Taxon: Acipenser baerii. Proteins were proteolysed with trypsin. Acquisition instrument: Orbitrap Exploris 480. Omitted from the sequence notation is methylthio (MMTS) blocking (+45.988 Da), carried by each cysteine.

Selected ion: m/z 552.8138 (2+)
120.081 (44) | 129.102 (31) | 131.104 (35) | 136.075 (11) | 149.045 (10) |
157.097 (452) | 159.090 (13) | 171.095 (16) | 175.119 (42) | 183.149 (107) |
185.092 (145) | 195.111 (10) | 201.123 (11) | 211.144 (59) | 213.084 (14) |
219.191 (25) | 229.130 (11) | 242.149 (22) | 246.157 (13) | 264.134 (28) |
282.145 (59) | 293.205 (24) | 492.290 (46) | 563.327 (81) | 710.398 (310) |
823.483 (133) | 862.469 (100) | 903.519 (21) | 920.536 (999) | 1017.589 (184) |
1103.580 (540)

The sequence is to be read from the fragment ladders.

In neutral form, the 2+ precursor at m/z 552.8138 has a mass of 1103.613 Da.

Start at 19.018 (water plus a proton) and follow the y series from the C-terminus:
y1 175.119: +156.101 = R
y2 246.157: +71.038 = A
y4 492.290: +246.133 = possibly F + V
y5 563.327: +71.037 = A
y6 710.398: +147.071 = F
y7 823.483: +113.085 = L/I
y8 920.536: +97.053 = P
y9 1017.589: +97.053 = P
Step from the last y ion to MH+: 87.03 = S

b ladder as read from the N-terminus, with a proton (1.007) as the base:
b2 185.092: +184.085 = possibly P + S
b3 282.145: +97.053 = P

So far the sequence reads SPPLFA[gap 246.133]AR, with masses in place of the unread parts. Read L as L or I.

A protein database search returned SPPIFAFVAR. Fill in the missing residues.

FV weighs 246.137, for the gap of 246.133.
Peptide mass: 1103.613 Da (calculated).

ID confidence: high, 99%
Fragment assignments: y1 (175.119); y2 (246.157); y4 (492.290); y5 (563.327); y6 (710.398); y7 (823.483); y8 (920.536); y9 (1017.589); b2 (185.092); b3 (282.145); y2-NH3 (229.130); b3-H2O (264.134); a2 (157.097); int(PI-CO) (183.149); int(PP) (195.111); int(PI) (211.144); imm F (120.081)